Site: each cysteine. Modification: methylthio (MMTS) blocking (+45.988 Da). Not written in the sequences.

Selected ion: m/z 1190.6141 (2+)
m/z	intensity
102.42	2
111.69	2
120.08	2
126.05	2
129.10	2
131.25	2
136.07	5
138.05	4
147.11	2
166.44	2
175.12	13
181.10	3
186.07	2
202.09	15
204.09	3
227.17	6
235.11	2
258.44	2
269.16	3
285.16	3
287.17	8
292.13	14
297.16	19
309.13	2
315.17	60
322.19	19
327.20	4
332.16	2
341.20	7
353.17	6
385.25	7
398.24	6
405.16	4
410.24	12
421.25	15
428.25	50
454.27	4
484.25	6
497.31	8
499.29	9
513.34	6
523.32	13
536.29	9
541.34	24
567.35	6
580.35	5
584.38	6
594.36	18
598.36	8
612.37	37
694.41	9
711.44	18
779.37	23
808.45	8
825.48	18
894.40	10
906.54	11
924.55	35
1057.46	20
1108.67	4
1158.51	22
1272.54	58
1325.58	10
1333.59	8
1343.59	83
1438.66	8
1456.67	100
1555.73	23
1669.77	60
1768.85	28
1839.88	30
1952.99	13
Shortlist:
#1 NSILLAVNVLANTYDNEDVFR, 0.99
Mods: none
Share of listed intensity explained: 88%
Bonds covered: 18 of 20
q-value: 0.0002
Precursor neutral mass: 2379.214 Da
Residues whose order the peaks leave open: N1-S2, N16-E17
Interpreted peaks: 175.12 -> y_1 +R | 322.19 -> y_2 +F | 421.25 -> y_3 +V | 536.29 -> y_4 +D | 779.37 -> y_6 +NE | 894.40 -> y_7 +D | 1057.46 -> y_8 +Y | 1158.51 -> y_9 +T | 1272.54 -> y_10 +N | 1343.59 -> y_11 +A | 1456.67 -> y_12 +L | 1555.73 -> y_13 +V | 1669.77 -> y_14 +N | 1768.85 -> y_15 +V | 1839.88 -> y_16 +A | 1952.99 -> y_17 +L | 202.09 -> b_2 +NS | 315.17 -> b_3 +I | 428.25 -> b_4 +L | 541.34 -> b_5 +L | 612.37 -> b_6 +A | 711.44 -> b_7 +V | 825.48 -> b_8 +N | 924.55 -> b_9 +V | 1108.67 -> b_11 +LA | 1325.58 -> y_11-H2O | 1438.66 -> y_12-H2O | 297.16 -> b_3-H2O | 410.24 -> b_4-H2O | 523.32 -> b_5-H2O | 594.36 -> b_6-H2O | 694.41 -> b_7-NH3 | 808.45 -> b_8-NH3 | 906.54 -> b_9-H2O | 287.17 -> a_3 | 513.34 -> a_5 | 584.38 -> a_6 | 227.17 -> internal IL | 285.16 -> internal AVN | 327.20 -> internal NVL | 398.24 -> internal LAVN | 120.08 -> immonium F | 136.07 -> immonium Y

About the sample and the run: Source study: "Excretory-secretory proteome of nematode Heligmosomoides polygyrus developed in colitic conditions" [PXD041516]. Sample: Heligmosomoides polygyrus bakeri. Recorded for this sample: material: excretory-secretory products; time: L4 stage (6 days post infection). Peptides were generated by digestion with trypsin. Measured on LTQ Orbitrap Elite.